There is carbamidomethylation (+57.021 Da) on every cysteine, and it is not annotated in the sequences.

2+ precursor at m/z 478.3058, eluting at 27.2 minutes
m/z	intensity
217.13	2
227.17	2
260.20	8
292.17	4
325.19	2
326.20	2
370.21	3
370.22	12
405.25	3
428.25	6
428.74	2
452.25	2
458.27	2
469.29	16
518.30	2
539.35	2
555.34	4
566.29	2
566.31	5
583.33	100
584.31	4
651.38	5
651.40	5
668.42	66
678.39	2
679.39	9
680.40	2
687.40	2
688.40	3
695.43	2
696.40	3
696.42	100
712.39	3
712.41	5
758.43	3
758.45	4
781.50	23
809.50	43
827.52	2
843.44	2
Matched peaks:
| m/z | ion |
|---|---|
| 260.20 | y2 +IK |
| 370.22 | b3 +RNV |
| 469.29 | b4 +V |
| 583.33 | b5 +N |
| 292.17 | b5^2 |
| 696.42 | b6 +I |
| 809.50 | b7 +I |
| 405.25 | b7^2 |
| 452.25 | b4-NH3 |
| 566.31 | b5-NH3 |
| 679.39 | b6-NH3 |
| 555.34 | a5 |
| 668.42 | a6 |
| 781.50 | a7 |
Sequence: RNVVNIIK (confidence 98%)
Mods: none; Calculated mass: 954.5974 Da; Error: -0.4 ppm; Share of listed intensity explained: 85%; Bonds covered: 5 of 7; Protein: F420-non-reducing hydrogenase vhc subunit A (NEF87_001639, A0ABY6HPB6); Position in protein: 131-138; Order not fixed by the main ion series: R1-V3

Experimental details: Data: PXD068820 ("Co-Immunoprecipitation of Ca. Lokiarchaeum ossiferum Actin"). The sample originates from Candidatus Lokiarchaeum ossiferum. Conditions of this sample: material: formaldehyde-crosslinked cell lysate; treatment: anti-Lokiactin antibody pull-down; extract: immunoprecipitation, on-bead digest. Proteolysis: trypsin. Acquisition instrument: timsTOF HT.